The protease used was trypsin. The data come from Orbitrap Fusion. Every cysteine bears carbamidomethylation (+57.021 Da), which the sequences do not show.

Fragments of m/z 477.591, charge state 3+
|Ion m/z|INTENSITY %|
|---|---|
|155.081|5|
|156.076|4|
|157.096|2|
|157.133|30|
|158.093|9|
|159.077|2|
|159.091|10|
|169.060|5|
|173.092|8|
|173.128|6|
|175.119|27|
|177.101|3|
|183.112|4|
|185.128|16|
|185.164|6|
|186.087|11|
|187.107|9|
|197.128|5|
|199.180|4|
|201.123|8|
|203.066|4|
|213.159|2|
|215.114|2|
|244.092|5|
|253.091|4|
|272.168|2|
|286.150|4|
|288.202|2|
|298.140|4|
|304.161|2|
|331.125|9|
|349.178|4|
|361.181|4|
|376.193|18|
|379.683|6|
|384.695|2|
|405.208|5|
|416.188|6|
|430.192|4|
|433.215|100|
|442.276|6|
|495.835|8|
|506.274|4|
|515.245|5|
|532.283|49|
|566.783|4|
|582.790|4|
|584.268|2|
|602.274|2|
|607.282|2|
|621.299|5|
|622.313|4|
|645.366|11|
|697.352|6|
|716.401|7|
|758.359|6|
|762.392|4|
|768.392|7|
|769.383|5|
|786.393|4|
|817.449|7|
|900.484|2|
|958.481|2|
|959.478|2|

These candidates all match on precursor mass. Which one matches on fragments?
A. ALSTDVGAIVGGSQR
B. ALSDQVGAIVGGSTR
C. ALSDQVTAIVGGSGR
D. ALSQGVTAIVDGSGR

Which one? C, ALSDQVTAIVGGSGR.

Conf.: 99%
Peaks accounted for:
ion	m/z
int(TA-18)	155.081
int(VG)	157.096
a2	157.133
y1-17	158.093
int(TA)	173.092
int(LS-28)	173.128
y1	175.119
int(LS-18)	183.112
b2	185.128
int(IV-28)	185.164
int(LS)	201.123
int(SD)	203.066
int(IV)	213.159
y2-17	215.114
int(DQ)	244.092
int(SDQ)	331.125
y4	376.193
y5-17	416.188
int(SDQV)	430.192
y5	433.215
b5	515.245
y6	532.283
y7	645.366
b7-18	697.352
y8	716.401
b8-18	768.392
b8	786.393
y9	817.449